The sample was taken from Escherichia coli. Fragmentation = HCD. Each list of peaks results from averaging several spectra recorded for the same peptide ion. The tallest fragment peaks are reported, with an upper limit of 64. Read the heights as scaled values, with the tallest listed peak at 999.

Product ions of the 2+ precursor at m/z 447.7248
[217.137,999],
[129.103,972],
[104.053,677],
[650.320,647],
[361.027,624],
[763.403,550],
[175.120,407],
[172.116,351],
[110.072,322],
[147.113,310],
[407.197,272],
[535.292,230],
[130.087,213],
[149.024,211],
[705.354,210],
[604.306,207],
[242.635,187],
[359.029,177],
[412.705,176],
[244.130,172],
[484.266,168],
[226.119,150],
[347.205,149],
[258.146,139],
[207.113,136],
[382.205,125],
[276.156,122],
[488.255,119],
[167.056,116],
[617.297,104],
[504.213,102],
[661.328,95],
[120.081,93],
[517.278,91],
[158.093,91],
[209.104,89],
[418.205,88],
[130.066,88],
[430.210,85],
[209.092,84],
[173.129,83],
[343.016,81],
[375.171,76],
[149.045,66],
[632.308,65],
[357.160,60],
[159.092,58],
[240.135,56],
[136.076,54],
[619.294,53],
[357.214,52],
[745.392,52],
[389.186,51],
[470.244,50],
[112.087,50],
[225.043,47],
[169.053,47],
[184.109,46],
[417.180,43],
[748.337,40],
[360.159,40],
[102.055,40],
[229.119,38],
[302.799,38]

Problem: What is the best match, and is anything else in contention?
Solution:
- MLDKMEK	99%

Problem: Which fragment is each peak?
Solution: 147.113: y(1), 276.156: y(2), 407.197: y(3), 535.292: y(4), 650.320: y(5), 763.403: y(6), 382.205: y(6)(2+), 360.159: b(3), 488.255: b(4), 619.294: b(5), 748.337: b(6), 129.103: y(1)-18, 130.087: y(1)-17, 258.146: y(2)-18, 389.186: y(3)-18, 517.278: y(4)-18, 632.308: y(5)-18, 745.392: y(6)-18, 470.244: b(4)-18, 217.137: a(2), 229.119: int. LD, 244.130: int. DK, 357.214: int. LDK, 375.171: int. DKM, 504.213: int. DKME, 102.055: immonium E, 104.053: immonium M

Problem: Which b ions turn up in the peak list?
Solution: b3, b4, b5 and b6.

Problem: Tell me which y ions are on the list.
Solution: y1, y2, y3, y4, y5 and y6.